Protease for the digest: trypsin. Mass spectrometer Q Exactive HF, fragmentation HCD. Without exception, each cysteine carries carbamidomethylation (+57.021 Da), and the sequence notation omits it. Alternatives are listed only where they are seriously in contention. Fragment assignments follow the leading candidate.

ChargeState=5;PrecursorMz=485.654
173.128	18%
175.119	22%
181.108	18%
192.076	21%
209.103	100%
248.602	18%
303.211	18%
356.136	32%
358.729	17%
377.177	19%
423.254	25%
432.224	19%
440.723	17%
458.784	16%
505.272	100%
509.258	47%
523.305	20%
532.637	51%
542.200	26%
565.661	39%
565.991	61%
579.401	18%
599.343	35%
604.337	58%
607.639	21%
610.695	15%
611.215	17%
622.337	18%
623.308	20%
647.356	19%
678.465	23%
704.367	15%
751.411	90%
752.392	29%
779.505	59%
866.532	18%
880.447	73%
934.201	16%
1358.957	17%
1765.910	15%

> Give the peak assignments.
y2 +RK 303.211, y4 +SD 505.272, y5 +V 604.337, y6 +F 751.411, y7 +E 880.447, y7++ 440.723, y8++ +H 509.258, y10++ +LL 622.337, y13+++ +VRP 532.637, y14+++ +V 565.661, y15+++ +T 599.343, y17+++ +GS 647.356, b2 +AH 209.103, b3 +M(ox) 356.136, b5 +EG 542.200, b12+++ 432.224, b13++ +L 704.367, b16+++ +HEF 607.639, b6-H2O 611.215, a2 181.108, y14+++ isotope 565.991

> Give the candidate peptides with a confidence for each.
AHM(ox)EGSTVVRPLLHEFVSDRK
Confidence: very high, 99%